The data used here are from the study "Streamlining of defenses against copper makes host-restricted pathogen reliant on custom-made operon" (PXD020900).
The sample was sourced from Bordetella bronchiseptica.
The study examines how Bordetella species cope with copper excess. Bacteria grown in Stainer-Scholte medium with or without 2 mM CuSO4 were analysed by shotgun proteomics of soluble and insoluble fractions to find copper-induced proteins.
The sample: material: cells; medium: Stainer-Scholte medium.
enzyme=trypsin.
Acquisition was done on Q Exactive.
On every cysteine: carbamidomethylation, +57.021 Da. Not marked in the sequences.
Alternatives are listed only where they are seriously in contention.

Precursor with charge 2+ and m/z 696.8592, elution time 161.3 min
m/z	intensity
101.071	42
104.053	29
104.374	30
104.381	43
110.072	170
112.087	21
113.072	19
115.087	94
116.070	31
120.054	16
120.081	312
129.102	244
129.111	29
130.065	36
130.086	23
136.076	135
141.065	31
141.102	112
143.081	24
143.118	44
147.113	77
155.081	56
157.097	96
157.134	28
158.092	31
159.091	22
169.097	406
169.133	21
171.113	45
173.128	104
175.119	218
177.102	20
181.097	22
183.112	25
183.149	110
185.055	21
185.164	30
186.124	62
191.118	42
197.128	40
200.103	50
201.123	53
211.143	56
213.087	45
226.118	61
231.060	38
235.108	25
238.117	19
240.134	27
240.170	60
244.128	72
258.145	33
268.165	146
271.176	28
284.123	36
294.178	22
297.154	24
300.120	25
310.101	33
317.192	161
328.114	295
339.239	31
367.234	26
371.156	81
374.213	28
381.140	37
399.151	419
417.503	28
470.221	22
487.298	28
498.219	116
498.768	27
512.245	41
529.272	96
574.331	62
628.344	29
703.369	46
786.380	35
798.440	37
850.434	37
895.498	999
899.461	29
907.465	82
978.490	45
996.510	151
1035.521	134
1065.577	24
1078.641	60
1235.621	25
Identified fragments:
m/z 112.087: imm R-NH3
m/z 158.092: y1-NH3
m/z 175.119: y1
m/z 231.060: b2
m/z 268.165: int(PAV)
m/z 284.123: int(DPA)
m/z 300.120: a3
m/z 310.101: b3-H2O
m/z 317.192: y3
m/z 328.114: b3
m/z 367.234: int(VPGL)
m/z 371.156: a4
m/z 381.140: b4-H2O
m/z 399.151: b4
m/z 470.221: a5
m/z 498.219: b5
m/z 512.245: y5-NH3
m/z 529.272: y5
m/z 628.344: y6
m/z 798.440: y8
m/z 895.498: y9
Peptide call: DDPAVPGLVPDAAR 99%
Formula: C60H97N17O21 | Error: -0.5 ppm | Backbone bonds with an ion: 9 of 13 | Source protein: Ribosomal protein L11 methyltransferase (prmA, Q7WF92) | Species: Bordetella bronchiseptica | Precursor neutral mass: 1391.704 Da | Order taken from the database: G7-L8, P10-D11
Likely interfering peptide: GVSLGAGFESIAQR, charge 2, m/z 696.37; its peaks: b2 157.097, b3 244.128, y3 374.213, y4 487.298, y5 574.331, y6 703.369, y8 907.465, y10 1035.521